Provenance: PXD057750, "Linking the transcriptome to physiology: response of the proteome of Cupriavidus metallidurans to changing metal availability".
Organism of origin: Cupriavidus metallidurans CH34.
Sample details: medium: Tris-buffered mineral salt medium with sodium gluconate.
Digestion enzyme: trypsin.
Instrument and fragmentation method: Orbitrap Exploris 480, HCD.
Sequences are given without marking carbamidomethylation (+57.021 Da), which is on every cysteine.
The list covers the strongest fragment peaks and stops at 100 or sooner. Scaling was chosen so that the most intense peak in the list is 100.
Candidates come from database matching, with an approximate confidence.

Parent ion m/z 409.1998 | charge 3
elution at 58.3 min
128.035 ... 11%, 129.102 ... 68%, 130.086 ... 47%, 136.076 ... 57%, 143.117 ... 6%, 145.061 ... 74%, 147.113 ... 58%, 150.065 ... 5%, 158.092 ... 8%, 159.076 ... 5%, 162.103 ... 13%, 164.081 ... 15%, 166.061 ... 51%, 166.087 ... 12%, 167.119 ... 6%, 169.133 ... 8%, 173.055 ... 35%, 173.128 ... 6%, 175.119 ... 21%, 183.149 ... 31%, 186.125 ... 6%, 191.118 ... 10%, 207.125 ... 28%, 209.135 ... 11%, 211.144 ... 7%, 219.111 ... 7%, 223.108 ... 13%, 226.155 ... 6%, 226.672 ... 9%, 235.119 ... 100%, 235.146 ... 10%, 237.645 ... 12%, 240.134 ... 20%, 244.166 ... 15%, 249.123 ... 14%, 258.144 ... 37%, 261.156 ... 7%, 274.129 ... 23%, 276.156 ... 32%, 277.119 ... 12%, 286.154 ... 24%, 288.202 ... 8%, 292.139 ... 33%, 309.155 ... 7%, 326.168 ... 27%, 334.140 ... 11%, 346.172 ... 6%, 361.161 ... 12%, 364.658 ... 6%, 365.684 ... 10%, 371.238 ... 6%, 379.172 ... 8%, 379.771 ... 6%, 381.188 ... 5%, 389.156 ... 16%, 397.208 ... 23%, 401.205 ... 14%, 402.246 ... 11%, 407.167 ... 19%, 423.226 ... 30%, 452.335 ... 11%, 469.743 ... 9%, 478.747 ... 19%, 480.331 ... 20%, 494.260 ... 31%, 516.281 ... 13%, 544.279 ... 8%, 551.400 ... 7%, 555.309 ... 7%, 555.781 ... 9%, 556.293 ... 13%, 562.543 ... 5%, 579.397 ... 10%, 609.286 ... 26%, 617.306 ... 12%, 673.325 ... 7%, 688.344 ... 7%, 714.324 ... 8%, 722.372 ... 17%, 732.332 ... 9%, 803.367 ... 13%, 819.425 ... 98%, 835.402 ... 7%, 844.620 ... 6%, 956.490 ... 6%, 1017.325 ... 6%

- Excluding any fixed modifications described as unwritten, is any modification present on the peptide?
  Yes, specifically deamidation on N1.

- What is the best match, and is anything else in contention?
  N(deam)GPHPLDAFEK
Est. probability: 0.99

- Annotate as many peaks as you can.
  y1-H2O 129.102; y1-NH3 130.086; a2 145.061; y1 147.113; b2 173.055; y2-H2O 258.144; y2 276.156; internal GPH 292.139; b6++ 309.155; internal PLD 326.168; internal DAF 334.140; a4 379.172; b4-H2O 389.156; internal PLDA 397.208; y7-H2O++ 401.205; b4 407.167; y3 423.226; y8-H2O++ 469.743; y8++ 478.747; y4 494.260; internal PLDAF 544.279; y10++ 555.781; y5 609.286; b6 617.306; b7-H2O 714.324; y6 722.372; b7 732.332; b8 803.367; y7 819.425; y8 956.490

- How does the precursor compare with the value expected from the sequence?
  m/z calculated: 409.1998. Resulting error: +0.1 ppm.